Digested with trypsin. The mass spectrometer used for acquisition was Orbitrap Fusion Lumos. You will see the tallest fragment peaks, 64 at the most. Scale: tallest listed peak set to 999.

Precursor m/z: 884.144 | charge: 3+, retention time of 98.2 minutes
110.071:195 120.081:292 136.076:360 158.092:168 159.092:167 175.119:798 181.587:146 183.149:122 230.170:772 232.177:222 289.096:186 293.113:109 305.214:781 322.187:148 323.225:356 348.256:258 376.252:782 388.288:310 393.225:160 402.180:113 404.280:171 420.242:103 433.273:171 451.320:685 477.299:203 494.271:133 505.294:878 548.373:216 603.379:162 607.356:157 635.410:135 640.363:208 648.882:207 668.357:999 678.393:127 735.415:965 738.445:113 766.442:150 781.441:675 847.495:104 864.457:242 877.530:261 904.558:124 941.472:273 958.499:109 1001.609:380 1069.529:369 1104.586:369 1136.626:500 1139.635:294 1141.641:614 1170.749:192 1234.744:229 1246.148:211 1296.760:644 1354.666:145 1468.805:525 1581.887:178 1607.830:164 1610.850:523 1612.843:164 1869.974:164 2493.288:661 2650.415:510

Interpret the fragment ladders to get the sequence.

The precursor ion (m/z 884.144, charge 3+) has a neutral mass of 2649.410 Da.

y ladder, read from the C-terminal end, beginning with water plus a proton (19.018):
y1 175.119: +156.101 = R
y2 322.187: +147.068 = F
y3 393.225: +71.038 = A
y4 494.271: +101.046 = T
y5 607.356: +113.085 = L/I
y6 678.393: +71.037 = A
y7 735.415: +57.022 = G
y8 864.457: +129.042 = E
y9 1296.760: +432.303 = K(+304.21)
y11 1468.805: +172.045 = a gap that may be D + G (this step gives no order)
y12 1581.887: +113.082 = L/I
y14 1869.974: +288.087 = a gap that may be C(+57.02) + Q (this step gives no order)
Final y -> MH+: 780.44 = a gap that this step does not resolve

b ladder, starting at 1.007 for a proton, read from the N-terminus:
b1 376.252: +375.245 = A with the terminal +304.21
b2 505.294: +129.042 = E
b3 668.357: +163.063 = Y
b4 781.441: +113.084 = L/I
b5 941.472: +160.031 = C(+57.02)
b6 1069.529: +128.057 = Q
b? 1354.666: +285.137 = a gap that may be E + R, or V + W (this step gives no order)

Together the steps give (tmtpro)-AEYLC(cam)QL[172.045]K(tmtpro)EGALTAFR, with each open stretch written as its mass. Read L as L or I.

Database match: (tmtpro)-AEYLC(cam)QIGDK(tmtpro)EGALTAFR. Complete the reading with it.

Gap 172.045 -> GD (172.048)
Calculated mass 2649.408 Da; observed 2649.410 Da.

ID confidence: 99%
Marked peaks: imm. F at 120.081, imm. Y at 136.076, y1-NH3 at 158.092, y1 at 175.119, internal C(cam)Q at 289.096, internal EY at 293.113, intact tag at 305.214, y2 at 322.187, a1 at 348.256, b1 at 376.252, y3 at 393.225, internal LC(cam)Q at 402.180, a2 at 477.299, y4 at 494.271, b2 at 505.294, y5 at 607.356, a3 at 640.363, y9++ at 648.882, b3 at 668.357, y6 at 678.393, y7 at 735.415, b4 at 781.441, y8 at 864.457, b5 at 941.472, b11++ at 958.499, b6 at 1069.529, y9 at 1296.760, b9 at 1354.666, y11 at 1468.805, y12 at 1581.887, y14 at 1869.974, parent at 2650.415